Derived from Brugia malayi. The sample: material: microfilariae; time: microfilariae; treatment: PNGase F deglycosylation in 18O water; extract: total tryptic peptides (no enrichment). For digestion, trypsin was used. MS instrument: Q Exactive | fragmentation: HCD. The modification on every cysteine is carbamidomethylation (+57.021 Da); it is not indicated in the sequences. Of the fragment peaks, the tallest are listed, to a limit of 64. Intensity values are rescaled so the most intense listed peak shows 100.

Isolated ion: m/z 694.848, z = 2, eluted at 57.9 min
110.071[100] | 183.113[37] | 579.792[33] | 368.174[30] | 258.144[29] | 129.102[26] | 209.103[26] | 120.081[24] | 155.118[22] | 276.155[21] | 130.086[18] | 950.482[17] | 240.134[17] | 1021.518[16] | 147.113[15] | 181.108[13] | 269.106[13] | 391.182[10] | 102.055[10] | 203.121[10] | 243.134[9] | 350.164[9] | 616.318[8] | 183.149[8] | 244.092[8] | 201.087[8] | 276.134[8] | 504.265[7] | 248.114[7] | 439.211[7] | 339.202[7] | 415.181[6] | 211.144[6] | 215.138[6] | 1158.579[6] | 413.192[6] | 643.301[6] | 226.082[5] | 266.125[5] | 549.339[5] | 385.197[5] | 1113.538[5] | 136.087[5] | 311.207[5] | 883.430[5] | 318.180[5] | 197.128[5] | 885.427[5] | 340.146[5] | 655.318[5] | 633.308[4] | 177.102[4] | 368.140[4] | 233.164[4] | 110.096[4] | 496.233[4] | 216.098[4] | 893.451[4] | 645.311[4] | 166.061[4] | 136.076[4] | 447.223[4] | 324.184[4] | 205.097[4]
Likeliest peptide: VMHAGFIEIDEK
Certainty: firm
Alternatives: none found
Chemical formula: C62H97N15O19S | Theoretical neutral mass: 1387.6806 Da | Intensity explained: 72% | Residues whose order the peaks leave open: none
Fragment annotation: H immonium (110.071), y10++ (579.792), b3 (368.174), y2-H2O (258.144), y1-H2O (129.102), int(HA) (209.103), F immonium (120.081), y2 (276.155), y1-NH3 (130.086), y8 (950.482), y9 (1021.518), y1 (147.113), int(HA-CO) (181.108), int(MH) (269.106), y3 (391.182), E immonium (102.055), a2 (203.121), int(IE) (243.134), b3-H2O (350.164), int(AGF) (276.134), y4 (504.265), b4 (439.211), int(IE-CO) (215.138), y10 (1158.579), int(HAGF) (413.192), b6 (643.301), int(HAG) (266.125), b10 (1113.538), int(GFI) (318.180), b8 (885.427), int(MHA) (340.146), y5 (633.308), int(GF-CO) (177.102), b5 (496.233), y11++ (645.311), int(GFIE) (447.223), int(GF) (205.097)